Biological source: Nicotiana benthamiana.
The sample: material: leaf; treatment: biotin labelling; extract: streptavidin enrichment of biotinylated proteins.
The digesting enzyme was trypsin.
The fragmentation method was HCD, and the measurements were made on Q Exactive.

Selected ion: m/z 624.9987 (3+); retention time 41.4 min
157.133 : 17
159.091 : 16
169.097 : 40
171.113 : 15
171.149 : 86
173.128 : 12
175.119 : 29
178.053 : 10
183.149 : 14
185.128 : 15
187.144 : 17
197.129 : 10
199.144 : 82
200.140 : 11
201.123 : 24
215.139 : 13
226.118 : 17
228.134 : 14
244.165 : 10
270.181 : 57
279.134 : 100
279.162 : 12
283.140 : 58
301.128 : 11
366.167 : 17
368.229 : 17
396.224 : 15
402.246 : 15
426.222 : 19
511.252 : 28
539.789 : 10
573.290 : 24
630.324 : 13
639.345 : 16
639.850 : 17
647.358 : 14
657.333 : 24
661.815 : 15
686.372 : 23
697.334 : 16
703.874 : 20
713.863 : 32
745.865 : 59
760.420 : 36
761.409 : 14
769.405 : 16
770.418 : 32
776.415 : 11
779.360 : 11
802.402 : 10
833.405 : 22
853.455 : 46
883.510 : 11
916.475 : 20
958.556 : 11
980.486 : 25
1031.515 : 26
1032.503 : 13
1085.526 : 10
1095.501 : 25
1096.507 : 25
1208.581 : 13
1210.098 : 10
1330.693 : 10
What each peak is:
175.12  y1 +R
426.22  y3 +NH
573.29  y4 +F
686.37  y5 +I
833.41  y6 +M[Oxidation]
980.49  y7 +F
1095.50  y8 +D
1208.58  y9 +L
661.82  y10 2+ +N
697.33  y11 2+ +A
745.87  y12 2+ +P
802.40  y13 2+ +L
199.14  b2 +VV
270.18  b3 +A
769.41  y6-CH4SO
916.48  y7-CH4SO
713.86  y12-CH4SO 2+
171.15  a2
283.14  internal PAN
396.22  internal LPAN
511.25  internal PANLD
1096.51  y8 13C
Plausible peptides:
  VVALPANLDFM[Oxidation]IFNHR	almost certain
Mods: oxidation on M11
Molecular formula: C86H133N23O22S
Precursor error: +1.4 ppm
Matched intensity: 47%
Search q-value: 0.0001
Observed mass: 1871.974 Da
Residues whose order the peaks leave open: N14-H15